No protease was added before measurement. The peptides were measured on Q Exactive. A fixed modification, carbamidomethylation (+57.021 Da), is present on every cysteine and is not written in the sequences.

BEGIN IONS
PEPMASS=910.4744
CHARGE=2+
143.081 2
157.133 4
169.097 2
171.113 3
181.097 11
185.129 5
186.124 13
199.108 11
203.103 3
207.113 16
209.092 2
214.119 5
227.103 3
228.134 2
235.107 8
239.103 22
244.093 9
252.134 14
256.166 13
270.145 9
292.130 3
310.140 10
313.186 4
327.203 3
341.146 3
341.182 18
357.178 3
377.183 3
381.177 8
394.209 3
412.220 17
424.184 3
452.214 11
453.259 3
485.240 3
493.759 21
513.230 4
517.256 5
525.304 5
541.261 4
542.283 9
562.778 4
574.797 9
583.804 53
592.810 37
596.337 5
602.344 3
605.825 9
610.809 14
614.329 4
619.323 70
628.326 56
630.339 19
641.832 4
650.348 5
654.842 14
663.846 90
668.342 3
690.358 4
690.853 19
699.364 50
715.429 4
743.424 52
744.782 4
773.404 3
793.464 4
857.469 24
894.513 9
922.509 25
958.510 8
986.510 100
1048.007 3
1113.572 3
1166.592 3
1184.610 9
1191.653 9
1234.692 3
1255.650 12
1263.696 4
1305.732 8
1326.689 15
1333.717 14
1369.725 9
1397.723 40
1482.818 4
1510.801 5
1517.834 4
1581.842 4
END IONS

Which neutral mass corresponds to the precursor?
1818.934 Da [(m/z − 1.00728) × 2].

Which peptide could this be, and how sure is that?
NVM[Oxidation]RIINEPTAAAIAYG
Certainty: 0.99
Not ruled out: n/a

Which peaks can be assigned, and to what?
mz,ion
239.10,y2
310.14,y3
214.12,b2
517.26,b4
630.34,b5
743.42,b6
857.47,b7
986.51,b8
493.76,b8 2+
542.28,b9 2+
1184.61,b10
592.81,b10 2+
1255.65,b11
628.33,b11 2+
1326.69,b12
663.85,b12 2+
1397.72,b13
699.36,b13 2+
1510.80,b14
1581.84,b15
292.13,y3-H2O
453.26,b4-CH4SO
793.46,b7-CH4SO
922.51,b8-CH4SO
485.24,b8-NH3 2+
1166.59,b10-H2O
583.80,b10-H2O 2+
1191.65,b11-CH4SO
619.32,b11-H2O 2+
654.84,b12-H2O 2+
1333.72,b13-CH4SO
690.36,b13-H2O 2+
690.85,b13-NH3 2+
186.12,a2
602.34,a5
715.43,a6
958.51,a8
1369.73,a13
1482.82,a14
143.08,internal AA
157.13,internal AI-CO
171.11,internal PT-CO
181.10,internal PT-H2O
185.13,internal AI
199.11,internal PT
207.11,internal AY-CO
209.09,internal EP-H2O
227.10,internal EP
228.13,internal IN
235.11,internal AY
244.09,internal NE
252.13,internal PTA-H2O
256.17,internal AAI
270.15,internal PTA
327.20,internal AAAI
341.15,internal NEP
341.18,internal PTAA
357.18,internal INE
412.22,internal PTAAA
525.30,internal PTAAAI

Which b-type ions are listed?
b2, b4, b5, b6, b7, b8, b9, b10, b11, b12, b13, b14 and b15.